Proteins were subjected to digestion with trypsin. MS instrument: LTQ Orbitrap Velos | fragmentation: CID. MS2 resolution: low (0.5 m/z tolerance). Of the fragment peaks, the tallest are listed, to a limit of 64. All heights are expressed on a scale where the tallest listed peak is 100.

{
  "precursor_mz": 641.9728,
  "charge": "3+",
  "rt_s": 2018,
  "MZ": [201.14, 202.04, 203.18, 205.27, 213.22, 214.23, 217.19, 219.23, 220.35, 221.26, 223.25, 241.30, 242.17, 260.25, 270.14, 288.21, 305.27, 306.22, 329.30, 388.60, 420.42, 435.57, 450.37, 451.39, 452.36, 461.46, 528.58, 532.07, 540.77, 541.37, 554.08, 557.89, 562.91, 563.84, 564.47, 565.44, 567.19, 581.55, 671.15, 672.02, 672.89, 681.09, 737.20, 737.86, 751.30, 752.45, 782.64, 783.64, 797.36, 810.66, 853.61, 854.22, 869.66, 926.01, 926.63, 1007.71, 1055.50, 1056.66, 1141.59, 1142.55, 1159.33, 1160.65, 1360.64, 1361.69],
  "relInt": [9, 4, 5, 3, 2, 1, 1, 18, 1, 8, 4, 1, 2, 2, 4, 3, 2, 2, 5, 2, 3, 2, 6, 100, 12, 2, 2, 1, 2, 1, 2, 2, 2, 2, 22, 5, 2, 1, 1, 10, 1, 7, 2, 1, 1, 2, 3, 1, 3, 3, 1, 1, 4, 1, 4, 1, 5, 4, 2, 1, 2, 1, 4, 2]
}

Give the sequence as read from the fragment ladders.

The neutral mass is 1922.897 Da for the 3+ precursor at m/z 641.9728.

y ladder, read from the C-terminal end, beginning with water plus a proton (19.018):
y1 451.39: +432.37 = K(+304.21)
y2 564.47: +113.08 = L/I
y? 782.64: +218.17 = a gap that fits A + F, or A + M(+15.99), or M + S (order open)
y? 869.66: +87.02 = S
Whole peptide (MH+) minus the last y ion: 1054.24 = an open gap

The b series goes from the N-terminus, and its starting value is a proton (1.007):
b1 420.42: +419.41 = D with the terminal +304.21
b? 797.36: +376.94 = an open gap
b? 926.63: +129.27 = E
b? 1055.50: +128.87 = E
b? 1360.64: +305.14 = an open gap
Spacing between the final b ion and MH+ minus water: 545.25 = a gap that fits K(+304.21) + L/I (order open)

Putting the steps together: [iTRAQ8plex]-D(376.94 Da)EES(218.17 Da)LK[iTRAQ8plex]. This is not a full sequence. Mass does not tell L from I, so L stands for either.

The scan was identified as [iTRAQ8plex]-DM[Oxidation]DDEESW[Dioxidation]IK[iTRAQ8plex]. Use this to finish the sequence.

- M[Oxidation]DD: calculated 377.089, observed 376.94
- W[Dioxidation]: calculated 218.069, observed 218.17
Calculated mass 1922.903 Da; observed 1922.897 Da.

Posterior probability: 90%
Fragment matches:
451.39,y1 +K[iTRAQ8plex]
564.47,y2 +I
782.64,y3 +W[Dioxidation]
869.66,y4 +S
420.42,b1 +[iTRAQ8plex]-D
797.36,b4 +M[Oxidation]DD
926.63,b5 +E
1055.50,b6 +E
528.58,b6^2
1360.64,b8 +SW[Dioxidation]
681.09,b8^2
672.02,b8-H2O^2
452.36,y1 13C
565.44,y2 13C
783.64,y3 13C
1056.66,b6 13C
1361.69,b8 13C